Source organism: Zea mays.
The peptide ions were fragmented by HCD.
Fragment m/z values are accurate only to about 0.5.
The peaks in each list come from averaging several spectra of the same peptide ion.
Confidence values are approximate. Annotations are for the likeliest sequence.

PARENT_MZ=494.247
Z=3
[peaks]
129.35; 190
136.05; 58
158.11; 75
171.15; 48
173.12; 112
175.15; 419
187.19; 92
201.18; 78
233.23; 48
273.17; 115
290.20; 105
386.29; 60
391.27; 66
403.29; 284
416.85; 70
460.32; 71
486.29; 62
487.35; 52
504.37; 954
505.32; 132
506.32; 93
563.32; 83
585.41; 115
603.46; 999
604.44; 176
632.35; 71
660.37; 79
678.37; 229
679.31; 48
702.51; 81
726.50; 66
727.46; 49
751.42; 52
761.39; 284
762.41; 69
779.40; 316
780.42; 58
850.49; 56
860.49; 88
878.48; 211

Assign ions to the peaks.
| m/z | ion |
|---|---|
| 175.15 | y1 +R |
| 290.20 | y2 +D |
| 403.29 | y3 +L |
| 504.37 | y4 +T |
| 603.46 | y5 +V |
| 702.51 | y6 +V |
| 391.27 | b3 +KFD |
| 563.32 | b5 +DG |
| 678.37 | b6 +D |
| 779.40 | b7 +T |
| 878.48 | b8 +V |
| 158.11 | y1-17 |
| 273.17 | y2-17 |
| 386.29 | y3-17 |
| 486.29 | y4-18 |
| 585.41 | y5-18 |
| 660.37 | b6-18 |
| 761.39 | b7-18 |
| 860.49 | b8-18 |
| 505.32 | y4 13C |
| 604.44 | y5 13C |
| 679.31 | b6 13C |
| 780.42 | b7 13C |

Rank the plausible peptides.
KFDDGDTVVTLDR
Reliability: 0.99

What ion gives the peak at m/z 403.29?
The signal at m/z 403.29 corresponds to y3, namely the last 3 residues (LDR), charge 1+.

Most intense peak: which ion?
m/z 603.46 represents y5, namely the last 5 residues (VTLDR), charge 1+.

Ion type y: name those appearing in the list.
y1, y2, y3, y4, y5 and y6.

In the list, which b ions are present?
b3, b5, b6, b7 and b8.